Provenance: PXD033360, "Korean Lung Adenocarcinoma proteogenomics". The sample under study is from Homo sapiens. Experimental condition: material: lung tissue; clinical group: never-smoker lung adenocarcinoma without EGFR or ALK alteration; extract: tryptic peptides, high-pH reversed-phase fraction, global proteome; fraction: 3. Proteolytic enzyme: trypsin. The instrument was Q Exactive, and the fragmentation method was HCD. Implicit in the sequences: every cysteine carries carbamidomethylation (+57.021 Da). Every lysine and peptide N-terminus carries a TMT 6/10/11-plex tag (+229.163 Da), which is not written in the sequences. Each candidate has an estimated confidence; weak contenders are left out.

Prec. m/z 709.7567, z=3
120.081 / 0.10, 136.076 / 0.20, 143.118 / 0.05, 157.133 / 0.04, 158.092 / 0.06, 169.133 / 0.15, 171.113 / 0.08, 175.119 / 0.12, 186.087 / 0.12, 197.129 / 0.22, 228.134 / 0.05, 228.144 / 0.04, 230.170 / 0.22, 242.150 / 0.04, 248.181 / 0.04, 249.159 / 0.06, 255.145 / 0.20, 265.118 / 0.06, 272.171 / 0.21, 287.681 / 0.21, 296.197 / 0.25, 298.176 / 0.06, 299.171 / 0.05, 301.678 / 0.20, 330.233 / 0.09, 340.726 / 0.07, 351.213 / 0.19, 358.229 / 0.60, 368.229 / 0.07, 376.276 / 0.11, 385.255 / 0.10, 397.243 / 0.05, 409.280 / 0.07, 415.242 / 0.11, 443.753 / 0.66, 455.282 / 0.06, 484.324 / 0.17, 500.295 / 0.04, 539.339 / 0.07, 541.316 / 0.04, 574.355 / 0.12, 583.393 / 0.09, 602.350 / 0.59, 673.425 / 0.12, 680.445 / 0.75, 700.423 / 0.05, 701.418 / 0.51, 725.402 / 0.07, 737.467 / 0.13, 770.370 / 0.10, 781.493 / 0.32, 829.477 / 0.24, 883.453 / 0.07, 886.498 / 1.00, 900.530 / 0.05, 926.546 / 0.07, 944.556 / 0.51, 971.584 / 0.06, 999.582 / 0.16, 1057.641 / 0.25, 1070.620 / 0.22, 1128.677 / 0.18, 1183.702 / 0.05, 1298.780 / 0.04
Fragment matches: b6 886.498; y6 680.445; b1 358.229; b3 602.350; y8 944.556; b4 701.418; y7 781.493; y9 1057.641; internal-PVV 296.197; b5 829.477; tag ion 230.170; b8 1070.620; internal-PV 197.129; y2 272.171; y2-17 255.145; imm(Y) 136.076; y10 1128.677; y4 484.324; b7 999.582; internal-PV-28 169.133; a4 673.425; a3 574.355; internal-QG 186.087; y1 175.119; imm(F) 120.081; y3 385.255; a1 330.233; y5 583.393; internal-GL 171.113; y6^2+ 340.726; internal-PVVL 409.280; y3-17 368.229; y8-18 926.546; internal-YT 265.118; a7 971.584; y1-17 158.092; internal-TPV 298.176; b2 455.282; internal-VQ 228.134; internal-TPVV 397.243; b9 1183.702; internal-GL-28 143.118; internal-QGL 299.171; internal-GLA 242.150; y12 1298.780
Sequences that fit:
1. QPFVQGLALYTPVVLPR, 0.99
Calculated monoisotopic mass: 2126.2455 Da | Intensity explained: 79% | Bond coverage: 16 of 16 | Source protein: Angiotensinogen (AGT, P01019) | Organism: Homo sapiens | Order not fixed by the main ion series: none